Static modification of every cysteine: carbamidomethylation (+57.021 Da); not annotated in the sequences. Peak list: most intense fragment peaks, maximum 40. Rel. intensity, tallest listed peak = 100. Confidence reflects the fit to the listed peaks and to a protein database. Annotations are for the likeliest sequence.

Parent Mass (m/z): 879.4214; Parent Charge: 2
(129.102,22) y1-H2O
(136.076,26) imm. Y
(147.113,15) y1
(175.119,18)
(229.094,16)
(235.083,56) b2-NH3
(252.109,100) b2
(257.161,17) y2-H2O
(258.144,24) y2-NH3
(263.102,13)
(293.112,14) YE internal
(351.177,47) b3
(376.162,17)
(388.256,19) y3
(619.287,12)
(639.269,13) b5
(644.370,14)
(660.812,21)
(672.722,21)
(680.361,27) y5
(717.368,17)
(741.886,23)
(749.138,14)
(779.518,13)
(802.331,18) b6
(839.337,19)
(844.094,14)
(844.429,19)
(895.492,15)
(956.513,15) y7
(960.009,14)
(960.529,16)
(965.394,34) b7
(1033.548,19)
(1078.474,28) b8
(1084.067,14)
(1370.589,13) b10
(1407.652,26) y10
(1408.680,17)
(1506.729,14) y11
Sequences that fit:
#1 NHVCQYYIYELQK, probability 0.99
Elemental formula: C80H116N20O23S
Calculated monoisotopic mass: 1756.8243 Da
Precursor mass error: +2.2 ppm
Bond coverage: 8 of 12
Source protein: Structural maintenance of chromosomes protein 4 (SMC4, Q9NTJ3)
Precursor neutral mass: 1756.828 Da
Order taken from the database: N1-H2, C4-Q5, Y9-E10, L11-Q12

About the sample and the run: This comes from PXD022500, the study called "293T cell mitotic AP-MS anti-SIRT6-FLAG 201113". This sample is of Homo sapiens origin. The sample: strain: HEK293T; material: cells; treatment: paclitaxel (mitotic arrest); time: mitosis; medium: DMEM with 10% fetal bovine serum; extract: anti-FLAG immunoprecipitation, in-gel digest. Protease: trypsin. For these measurements the instrument was Q Exactive HF and fragmentation was done by HCD.